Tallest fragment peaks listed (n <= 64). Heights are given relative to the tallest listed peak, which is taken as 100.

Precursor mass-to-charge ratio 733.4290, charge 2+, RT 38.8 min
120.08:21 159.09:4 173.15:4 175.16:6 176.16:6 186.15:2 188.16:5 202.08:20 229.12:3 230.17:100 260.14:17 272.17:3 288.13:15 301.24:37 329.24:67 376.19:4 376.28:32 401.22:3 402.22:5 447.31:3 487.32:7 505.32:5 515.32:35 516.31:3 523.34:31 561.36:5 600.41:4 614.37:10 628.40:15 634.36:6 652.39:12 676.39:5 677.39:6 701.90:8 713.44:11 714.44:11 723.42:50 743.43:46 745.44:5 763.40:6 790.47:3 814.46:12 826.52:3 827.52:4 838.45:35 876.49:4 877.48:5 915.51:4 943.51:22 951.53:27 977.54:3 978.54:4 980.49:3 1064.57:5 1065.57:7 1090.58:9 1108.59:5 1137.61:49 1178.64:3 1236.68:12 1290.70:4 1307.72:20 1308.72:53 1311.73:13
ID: [TMT6plex]-VWIDAEFK[TMT6plex]
Confidence in the match: secure
Lower-ranked matches: none in contention
Elemental formula: C65[13C]8H110N12[15N]2O17
Calculated mass: 1464.8382 Da
Backbone bonds with an ion: 7 of 7
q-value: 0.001
Observed mass: 1464.843 Da
Peaks accounted for:
* 376.28 = y(1)
* 523.34 = y(2)
* 652.39 = y(3)
* 723.42 = y(4)
* 838.45 = y(5)
* 951.53 = y(6)
* 1137.61 = y(7)
* 329.24 = b(1)
* 515.32 = b(2)
* 628.40 = b(3)
* 743.43 = b(4)
* 814.46 = b(5)
* 943.51 = b(6)
* 1090.58 = b(7)
* 301.24 = a(1)
* 487.32 = a(2)
* 600.41 = a(3)
* 915.51 = a(6)
* 229.12 = internal ID
* 120.08 = Imm-F
* 159.09 = Imm-W
* 230.17 = whole tag

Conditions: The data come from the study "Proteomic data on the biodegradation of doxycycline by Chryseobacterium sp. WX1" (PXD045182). The sample originates from Chryseobacterium sp. P567. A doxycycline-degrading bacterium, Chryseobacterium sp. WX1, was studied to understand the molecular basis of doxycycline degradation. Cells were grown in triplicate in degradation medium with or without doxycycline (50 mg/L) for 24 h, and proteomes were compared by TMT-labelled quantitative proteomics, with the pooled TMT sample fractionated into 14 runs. For digestion, trypsin was used. Fragment spectra were generated by HCD and measured on Orbitrap Exploris 480.